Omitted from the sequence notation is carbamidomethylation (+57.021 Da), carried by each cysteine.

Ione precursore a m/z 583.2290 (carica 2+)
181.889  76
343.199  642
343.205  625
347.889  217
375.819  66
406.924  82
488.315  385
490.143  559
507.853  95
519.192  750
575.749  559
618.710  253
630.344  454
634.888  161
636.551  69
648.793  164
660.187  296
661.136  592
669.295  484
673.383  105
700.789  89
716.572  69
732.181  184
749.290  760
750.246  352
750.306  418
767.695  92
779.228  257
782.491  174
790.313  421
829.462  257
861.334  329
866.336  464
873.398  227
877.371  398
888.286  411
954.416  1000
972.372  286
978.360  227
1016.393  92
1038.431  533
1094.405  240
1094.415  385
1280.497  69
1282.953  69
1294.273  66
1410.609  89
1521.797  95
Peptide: AGCQY(ph)YAPR
Estimated probability: 0.90
Next best: AGCQYY(ph)APR 0.10
Elemental formula: C47H69N14O17PS
Precursor error: +0.9 ppm
Share of listed intensity explained: 22%
Bond coverage: 6 of 8
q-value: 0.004
Species: Homo sapiens
Precursor neutral mass: 1164.443 Da
Order not fixed by the main ion series: A7-R9
Fragment assignments, assuming the first: y5 749.290; y7(2+) 519.192; y3 343.205; y6 877.371; y8 1094.415; b5 660.187

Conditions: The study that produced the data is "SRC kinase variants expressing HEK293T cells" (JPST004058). Sample species: Homo sapiens. Sample details: strain: HEK293T; material: cell lysate; extract: TiO2 phosphopeptide enrichment. The protein sample was treated with trypsin for digestion.